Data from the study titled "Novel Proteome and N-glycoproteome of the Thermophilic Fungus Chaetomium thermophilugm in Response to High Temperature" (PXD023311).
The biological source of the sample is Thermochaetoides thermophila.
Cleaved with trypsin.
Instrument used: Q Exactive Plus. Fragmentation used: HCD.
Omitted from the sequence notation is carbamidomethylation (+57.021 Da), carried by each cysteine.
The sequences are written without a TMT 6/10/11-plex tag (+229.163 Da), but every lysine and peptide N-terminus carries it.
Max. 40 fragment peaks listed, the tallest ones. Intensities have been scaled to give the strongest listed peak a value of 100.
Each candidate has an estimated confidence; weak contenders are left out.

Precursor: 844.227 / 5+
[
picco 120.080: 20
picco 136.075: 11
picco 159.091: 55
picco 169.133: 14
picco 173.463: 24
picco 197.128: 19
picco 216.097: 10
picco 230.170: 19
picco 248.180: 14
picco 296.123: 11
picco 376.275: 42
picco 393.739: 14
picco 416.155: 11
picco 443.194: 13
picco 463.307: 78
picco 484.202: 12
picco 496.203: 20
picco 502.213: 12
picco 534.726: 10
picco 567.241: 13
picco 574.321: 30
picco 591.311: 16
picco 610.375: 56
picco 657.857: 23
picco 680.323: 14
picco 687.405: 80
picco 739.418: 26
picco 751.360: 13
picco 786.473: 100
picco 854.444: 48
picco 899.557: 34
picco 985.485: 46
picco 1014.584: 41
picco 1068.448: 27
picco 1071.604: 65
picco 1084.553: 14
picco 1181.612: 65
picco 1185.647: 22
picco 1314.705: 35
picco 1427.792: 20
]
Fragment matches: 376.275 is y1 +K; 463.307 is y2 +S; 610.375 is y3 +F; 739.418 is y4 +E; 854.444 is y5 +D; 985.485 is y6 +M; 1084.553 is y7 +V; 1181.612 is y8 +P; 591.311 is y8++; 574.321 is b3 +ACL; 687.405 is b4 +I; 786.473 is b5 +V; 899.557 is b6 +I; 1014.584 is b7 +D; 1071.604 is b8 +G; 1314.705 is b10 +WG; 1427.792 is b11 +I; 169.133 is int PV-CO; 197.128 is int PV; 216.097 is int NT; 416.155 is int DGWG; 443.194 is int PVMD; 496.203 is int PPEGD; 502.213 is int PSETS; 567.241 is int PPEGDA; 120.080 is imm. F; 159.091 is imm. W; 230.170 is tag ion
Candidate: ACLIVIDGWGIPSETSPPEGDAIAAANTPVMDEFSK
Estimated confidence: 90%
Mods: only the fixed ones; Molecular formula: C181[13C]8H296N42[15N]2O60S2; Calculated mass: 4216.1114 Da; Bonds covered: 16 of 35; Protein match: 2,3-bisphosphoglycerate-independent phosphoglycerate mutase (CTHT_0016420, G0S293); Position in protein: 7-42; Organism: Chaetomium thermophilum